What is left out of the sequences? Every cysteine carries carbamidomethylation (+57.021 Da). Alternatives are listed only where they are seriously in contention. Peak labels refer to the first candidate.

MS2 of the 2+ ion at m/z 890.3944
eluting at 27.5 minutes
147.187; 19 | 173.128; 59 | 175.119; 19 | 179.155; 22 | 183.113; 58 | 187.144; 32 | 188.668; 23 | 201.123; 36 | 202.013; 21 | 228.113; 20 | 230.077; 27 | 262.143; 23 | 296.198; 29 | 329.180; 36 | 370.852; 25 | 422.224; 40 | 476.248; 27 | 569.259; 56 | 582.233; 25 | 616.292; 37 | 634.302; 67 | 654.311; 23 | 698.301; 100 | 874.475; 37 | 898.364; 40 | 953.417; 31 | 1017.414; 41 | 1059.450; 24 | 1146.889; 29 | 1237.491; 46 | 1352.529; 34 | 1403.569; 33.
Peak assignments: 422.22 = y4; 569.26 = y5; 698.30 = y6; 1017.41 = y8; 1237.49 = y10; 1352.53 = y11; 201.12 = b2; 634.30 = y6-CH4SO; 898.36 = y7-H2O; 953.42 = y8-CH4SO; 582.23 = y9-NH3++; 183.11 = b2-H2O; 296.20 = b3-H2O; 173.13 = a2; 230.08 = int(ND); 329.18 = int(TLN)
Peptide call: VTLNDGYTW(diox)EM(ox)SSTK (prob. 90%)
Mods: dioxidation on W9 and oxidation on M11 | Calculated mass: 1778.7669 Da | Precursor error: +4.1 ppm | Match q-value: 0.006 | Taxon: Flavobacterium johnsoniae | Precursor neutral mass: 1778.774 Da

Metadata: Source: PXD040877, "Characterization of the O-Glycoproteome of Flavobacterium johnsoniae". Sample origin: Flavobacterium johnsoniae UW101. Sample details: strain: UW101; extract: SDS-PAGE gel bands, trypsin digest. Peptides were generated by digestion with trypsin. Tandem mass spectra were obtained on Orbitrap Fusion Lumos.